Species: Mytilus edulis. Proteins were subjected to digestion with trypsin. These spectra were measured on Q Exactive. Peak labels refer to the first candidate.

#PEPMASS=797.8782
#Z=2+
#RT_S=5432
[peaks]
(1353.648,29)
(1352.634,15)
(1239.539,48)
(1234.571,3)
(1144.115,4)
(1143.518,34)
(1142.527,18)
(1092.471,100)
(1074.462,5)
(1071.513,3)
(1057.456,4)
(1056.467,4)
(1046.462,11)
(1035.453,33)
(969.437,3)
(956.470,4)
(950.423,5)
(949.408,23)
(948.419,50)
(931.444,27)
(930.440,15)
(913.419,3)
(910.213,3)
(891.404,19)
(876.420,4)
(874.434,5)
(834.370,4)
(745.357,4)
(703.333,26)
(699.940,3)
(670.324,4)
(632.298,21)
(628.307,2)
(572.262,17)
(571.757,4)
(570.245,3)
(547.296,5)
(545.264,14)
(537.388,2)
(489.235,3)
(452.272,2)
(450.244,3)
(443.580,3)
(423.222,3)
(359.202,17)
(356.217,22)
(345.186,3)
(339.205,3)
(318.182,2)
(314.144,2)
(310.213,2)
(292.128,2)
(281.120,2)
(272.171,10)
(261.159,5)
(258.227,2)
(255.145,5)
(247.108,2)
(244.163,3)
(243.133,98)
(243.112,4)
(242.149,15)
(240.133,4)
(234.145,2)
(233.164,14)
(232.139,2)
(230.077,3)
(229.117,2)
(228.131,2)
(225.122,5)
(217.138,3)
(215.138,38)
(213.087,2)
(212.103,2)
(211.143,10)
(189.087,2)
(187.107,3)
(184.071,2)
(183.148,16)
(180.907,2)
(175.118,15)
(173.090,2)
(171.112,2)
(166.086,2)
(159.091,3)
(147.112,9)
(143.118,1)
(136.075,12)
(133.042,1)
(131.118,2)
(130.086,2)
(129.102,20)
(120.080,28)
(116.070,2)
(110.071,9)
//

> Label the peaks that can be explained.
m/z 120.08: imm F
m/z 175.12: y(1)
m/z 215.14: a(2)
m/z 225.12: b(2)-H2O
m/z 233.16: internal LF-CO
m/z 243.13: b(2)
m/z 255.15: y(2)-NH3
m/z 261.16: internal LF
m/z 272.17: y(2)
m/z 292.13: internal FGS
m/z 318.18: internal LFG
m/z 356.22: b(3)
m/z 359.20: y(3)
m/z 545.26: y(5)
m/z 632.30: y(6)
m/z 703.33: y(7)
m/z 834.37: y(8)
m/z 891.40: y(9)
m/z 948.42: y(10)
m/z 1035.45: y(11)
m/z 1074.46: y(12)-H2O
m/z 1092.47: y(12)
m/z 1239.54: y(13)
m/z 1352.63: y(14)

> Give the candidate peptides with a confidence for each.
1) LELFGSGGMASGESPR: 99%